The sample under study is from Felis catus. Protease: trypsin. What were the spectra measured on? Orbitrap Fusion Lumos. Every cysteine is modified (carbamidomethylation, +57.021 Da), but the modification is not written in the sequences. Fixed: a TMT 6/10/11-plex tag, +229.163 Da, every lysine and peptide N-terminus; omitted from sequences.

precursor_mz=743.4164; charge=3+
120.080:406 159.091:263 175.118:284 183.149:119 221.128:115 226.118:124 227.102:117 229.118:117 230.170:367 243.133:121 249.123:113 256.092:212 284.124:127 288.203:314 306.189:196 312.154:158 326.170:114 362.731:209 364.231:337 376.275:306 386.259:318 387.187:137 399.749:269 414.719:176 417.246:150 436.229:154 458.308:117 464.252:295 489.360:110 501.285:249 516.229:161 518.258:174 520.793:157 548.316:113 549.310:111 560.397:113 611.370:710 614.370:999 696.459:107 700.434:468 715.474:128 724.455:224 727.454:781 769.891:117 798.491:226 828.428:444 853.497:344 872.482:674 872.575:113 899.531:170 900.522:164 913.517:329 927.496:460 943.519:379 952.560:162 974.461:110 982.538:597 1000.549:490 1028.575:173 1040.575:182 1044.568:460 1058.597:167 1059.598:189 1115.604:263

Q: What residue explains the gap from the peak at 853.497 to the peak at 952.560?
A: The gap amounts to 99.063; the matching residue is valine (V) at residue mass 99.068.

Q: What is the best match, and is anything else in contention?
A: GVPQIEVTFEIDVNGILR
Conf.: highly likely

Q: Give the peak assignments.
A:
mz,ion
611.370,b4
120.080,imm F
230.170,intact tag
853.497,b6
386.259,b2
288.203,y2
175.118,y1
724.455,b5
1028.575,y9
899.531,y8
952.560,b7
458.308,y4
696.459,a5
Looks chimeric with: AAELIANSLATAGDGLIELR/3 at m/z 743.09, with y3 417.246, b3 501.285, b4 614.370, y6 700.434, b5 727.454, b6 798.491, y8 872.482, y9 943.519, y10 1044.568, y11 1115.604